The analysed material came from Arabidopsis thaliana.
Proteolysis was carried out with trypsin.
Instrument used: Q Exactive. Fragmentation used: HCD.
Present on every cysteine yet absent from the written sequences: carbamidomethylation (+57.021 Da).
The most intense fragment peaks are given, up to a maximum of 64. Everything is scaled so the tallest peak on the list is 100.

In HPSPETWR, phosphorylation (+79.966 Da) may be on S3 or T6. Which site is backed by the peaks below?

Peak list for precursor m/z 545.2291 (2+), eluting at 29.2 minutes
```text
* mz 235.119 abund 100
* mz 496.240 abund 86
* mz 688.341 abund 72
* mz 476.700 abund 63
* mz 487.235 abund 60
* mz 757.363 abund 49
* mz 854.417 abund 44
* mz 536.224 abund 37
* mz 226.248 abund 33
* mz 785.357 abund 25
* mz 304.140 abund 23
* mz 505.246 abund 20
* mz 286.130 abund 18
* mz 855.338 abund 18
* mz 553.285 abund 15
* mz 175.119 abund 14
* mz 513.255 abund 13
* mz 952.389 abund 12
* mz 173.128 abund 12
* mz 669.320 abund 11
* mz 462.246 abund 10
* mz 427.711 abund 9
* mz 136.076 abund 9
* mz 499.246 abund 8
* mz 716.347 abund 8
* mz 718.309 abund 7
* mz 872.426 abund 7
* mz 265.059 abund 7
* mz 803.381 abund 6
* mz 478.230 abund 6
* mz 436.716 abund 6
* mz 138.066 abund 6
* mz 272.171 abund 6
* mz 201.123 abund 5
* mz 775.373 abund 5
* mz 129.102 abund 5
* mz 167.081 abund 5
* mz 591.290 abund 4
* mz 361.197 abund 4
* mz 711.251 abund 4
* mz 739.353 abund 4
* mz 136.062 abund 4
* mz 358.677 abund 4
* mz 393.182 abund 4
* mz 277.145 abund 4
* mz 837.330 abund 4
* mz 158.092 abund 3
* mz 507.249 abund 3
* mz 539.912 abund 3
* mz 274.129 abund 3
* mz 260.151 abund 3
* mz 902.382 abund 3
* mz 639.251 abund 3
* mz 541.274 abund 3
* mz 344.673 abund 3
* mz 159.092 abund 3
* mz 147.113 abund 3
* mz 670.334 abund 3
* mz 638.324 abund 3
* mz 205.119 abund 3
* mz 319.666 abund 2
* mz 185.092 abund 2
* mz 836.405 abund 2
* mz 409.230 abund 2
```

Assigned site S3: HPS(ph)PETWR. The signal assigned to y3 at 462.246, y4 at 591.290 and y5 at 688.341 is compatible with S3 and not with T6.

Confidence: 0.99
Interpreted peaks:
m/z 175.119: y1
m/z 361.197: y2
m/z 462.246: y3
m/z 591.290: y4
m/z 688.341: y5
m/z 344.673: y5++
m/z 855.338: y6
m/z 952.389: y7
m/z 476.700: y7++
m/z 235.119: b2
m/z 158.092: y1-NH3
m/z 670.334: y5-H2O
m/z 757.363: y6-H3PO4
m/z 837.330: y6-H2O
m/z 854.417: y7-H3PO4
m/z 427.711: y7-H3PO4++
m/z 304.140: b3-H3PO4
m/z 711.251: b6-H2O
m/z 496.240: precursor-H3PO4++
m/z 536.224: precursor-H2O++
m/z 265.059: int PS(ph)
m/z 159.092: imm(W)